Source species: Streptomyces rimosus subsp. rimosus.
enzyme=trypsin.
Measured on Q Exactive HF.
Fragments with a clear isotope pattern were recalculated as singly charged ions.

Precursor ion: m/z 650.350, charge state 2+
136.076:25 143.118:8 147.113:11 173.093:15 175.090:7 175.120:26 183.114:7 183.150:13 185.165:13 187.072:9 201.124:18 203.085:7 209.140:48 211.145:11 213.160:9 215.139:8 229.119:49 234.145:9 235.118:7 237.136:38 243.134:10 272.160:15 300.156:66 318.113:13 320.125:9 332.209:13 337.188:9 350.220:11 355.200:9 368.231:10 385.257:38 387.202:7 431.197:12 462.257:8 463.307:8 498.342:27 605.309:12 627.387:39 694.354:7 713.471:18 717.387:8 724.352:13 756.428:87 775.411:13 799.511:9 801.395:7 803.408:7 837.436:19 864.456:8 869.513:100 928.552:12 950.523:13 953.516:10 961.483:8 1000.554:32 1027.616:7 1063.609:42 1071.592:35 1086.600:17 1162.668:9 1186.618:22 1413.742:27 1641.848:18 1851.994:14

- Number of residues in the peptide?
  Number of residues: 11.

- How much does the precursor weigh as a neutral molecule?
  1298.685 Da = 2 × (m/z − 1.00728).

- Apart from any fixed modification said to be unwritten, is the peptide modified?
  Nope.

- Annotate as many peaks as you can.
  175.120 (y1 +R) | 385.257 (y3 +PL) | 498.342 (y4 +I) | 627.387 (y5 +E) | 756.428 (y6 +E) | 869.513 (y7 +L) | 1000.554 (y8 +M) | 1071.592 (y9 +A) | 1186.618 (y10 +D) | 229.119 (b2 +LD) | 300.156 (b3 +A) | 431.197 (b4 +M) | 368.231 (y3-17) | 201.124 (a2) | 272.160 (a3) | 175.090 (internal AM-28) | 183.150 (internal IP-28) | 187.072 (internal DA) | 203.085 (internal AM) | 211.145 (internal IP) | 215.139 (internal LE-28) | 243.134 (internal LE) | 318.113 (internal DAM)

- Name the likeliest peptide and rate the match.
  1. LDAMLEEIPLR (prob. 0.99)